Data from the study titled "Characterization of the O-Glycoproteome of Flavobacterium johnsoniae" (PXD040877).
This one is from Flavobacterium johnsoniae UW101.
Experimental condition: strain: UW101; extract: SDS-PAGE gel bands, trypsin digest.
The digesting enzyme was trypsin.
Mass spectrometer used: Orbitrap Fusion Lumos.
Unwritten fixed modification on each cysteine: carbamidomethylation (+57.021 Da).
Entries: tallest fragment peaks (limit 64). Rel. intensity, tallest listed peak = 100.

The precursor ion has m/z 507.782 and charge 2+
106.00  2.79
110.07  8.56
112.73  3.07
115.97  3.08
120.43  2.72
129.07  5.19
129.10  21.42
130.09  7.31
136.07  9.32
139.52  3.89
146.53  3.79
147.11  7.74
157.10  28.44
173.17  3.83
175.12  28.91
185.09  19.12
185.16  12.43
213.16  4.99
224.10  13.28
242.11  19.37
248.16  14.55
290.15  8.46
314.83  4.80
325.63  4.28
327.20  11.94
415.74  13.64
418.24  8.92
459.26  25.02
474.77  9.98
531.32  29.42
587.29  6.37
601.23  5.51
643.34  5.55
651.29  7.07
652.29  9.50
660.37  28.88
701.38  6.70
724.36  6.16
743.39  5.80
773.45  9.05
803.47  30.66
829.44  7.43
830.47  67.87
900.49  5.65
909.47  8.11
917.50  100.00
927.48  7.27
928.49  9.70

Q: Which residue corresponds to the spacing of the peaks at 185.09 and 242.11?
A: Observed 57.02, residue mass 57.02, matched to glycine (G).

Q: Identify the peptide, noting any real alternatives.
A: PSGLELKDR, firm

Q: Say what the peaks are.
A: {"y8": 917.50, "y7": 830.47, "y4": 531.32, "y1": 175.12, "y5": 660.37, "a2": 157.10, "y8 2+": 459.26, "b3": 242.11, "b2": 185.09, "y7 2+": 415.74, "b3-H2O": 224.10, "y6": 773.45, "y3": 418.24, "y2": 290.15, "y5-NH3": 643.34}

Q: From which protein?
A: Small ribosomal subunit protein uS5 (rpsE, A5FN04), residues 12 to 20.

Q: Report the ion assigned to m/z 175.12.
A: The ion y1 gives the peak at m/z 175.12; it corresponds to the last residue (R), charge 1+.

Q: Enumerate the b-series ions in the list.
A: b2 and b3.

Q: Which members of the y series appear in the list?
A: y1, y2, y3, y4, y5, y6, y7 and y8.